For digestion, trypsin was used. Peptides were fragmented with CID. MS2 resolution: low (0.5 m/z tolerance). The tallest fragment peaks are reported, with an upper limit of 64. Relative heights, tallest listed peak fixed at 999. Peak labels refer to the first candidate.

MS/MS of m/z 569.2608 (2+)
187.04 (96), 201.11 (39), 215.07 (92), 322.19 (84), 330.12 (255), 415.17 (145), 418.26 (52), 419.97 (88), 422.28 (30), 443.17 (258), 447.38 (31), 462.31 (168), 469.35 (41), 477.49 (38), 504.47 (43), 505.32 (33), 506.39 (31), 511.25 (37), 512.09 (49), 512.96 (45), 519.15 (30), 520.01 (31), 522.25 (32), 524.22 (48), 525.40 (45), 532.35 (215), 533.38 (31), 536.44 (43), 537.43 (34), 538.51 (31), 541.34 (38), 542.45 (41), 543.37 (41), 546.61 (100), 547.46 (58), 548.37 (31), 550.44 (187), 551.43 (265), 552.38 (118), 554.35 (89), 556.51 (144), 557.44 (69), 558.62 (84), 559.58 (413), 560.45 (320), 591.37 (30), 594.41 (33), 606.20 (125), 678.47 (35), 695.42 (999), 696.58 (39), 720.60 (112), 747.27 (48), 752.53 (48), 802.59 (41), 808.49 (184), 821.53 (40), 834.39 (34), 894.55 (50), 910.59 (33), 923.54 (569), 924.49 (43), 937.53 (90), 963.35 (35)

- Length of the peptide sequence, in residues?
  Residues: 9.

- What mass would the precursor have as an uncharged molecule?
  Taking the proton mass 1.00728 off the m/z and then multiplying by 2 gives 1136.507 Da.

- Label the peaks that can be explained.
  - 187.04: a2
- 215.07: b2
- 330.12: b3
- 418.26: y3
- 443.17: b4
- 462.31: y7^2
- 532.35: y4
- 533.38: y4 isotope
- 606.20: b5
- 678.47: y5-NH3
- 695.42: y5
- 696.58: y5 isotope
- 720.60: b6
- 808.49: y6
- 834.39: b7
- 923.54: y7
- 924.49: y7 isotope
- 963.35: b8

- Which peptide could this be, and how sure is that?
  DVDIYNNER (0.99)

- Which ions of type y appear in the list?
  y3, y4, y5, y6 and y7.

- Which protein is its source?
  CDP-glycerol glycerophosphotransferase (SAMN02745229_03540, A0A1M6DJ28, Butyrivibrio fibrisolvens), residues 350 to 358.

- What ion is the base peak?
  m/z 695.42 is assigned as y5, that is, the last 5 residues (YNNER), charge 1+.

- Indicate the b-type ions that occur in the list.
  b2, b3, b4, b5, b6, b7 and b8.